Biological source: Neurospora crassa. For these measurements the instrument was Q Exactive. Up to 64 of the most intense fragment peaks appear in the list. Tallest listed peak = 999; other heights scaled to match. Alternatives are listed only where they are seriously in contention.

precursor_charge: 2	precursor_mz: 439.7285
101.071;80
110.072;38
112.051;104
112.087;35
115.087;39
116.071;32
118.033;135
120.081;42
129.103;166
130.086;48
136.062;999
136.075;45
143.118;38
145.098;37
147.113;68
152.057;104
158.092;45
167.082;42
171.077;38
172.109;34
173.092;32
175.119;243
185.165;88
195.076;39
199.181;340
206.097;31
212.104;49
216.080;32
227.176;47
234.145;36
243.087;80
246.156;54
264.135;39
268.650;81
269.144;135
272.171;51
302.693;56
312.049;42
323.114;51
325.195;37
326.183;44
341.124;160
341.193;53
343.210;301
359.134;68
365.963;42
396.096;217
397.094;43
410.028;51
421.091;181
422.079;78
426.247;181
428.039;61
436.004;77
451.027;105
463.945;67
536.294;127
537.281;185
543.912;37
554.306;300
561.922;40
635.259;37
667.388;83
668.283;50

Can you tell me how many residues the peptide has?
7 residues long.

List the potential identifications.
{"LLQT(+79.97)PAR": "99%"}

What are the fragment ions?
175.119: y1, 246.156: y2, 343.210: y3, 227.176: b2, 158.092: y1-NH3, 325.195: y3-H2O, 326.183: y3-NH3, 426.247: y4-H3PO4, 554.306: y5-H3PO4, 635.259: y5-NH3, 667.388: y6-H3PO4, 199.181: a2, 101.071: immonium Q, 112.087: immonium R-NH3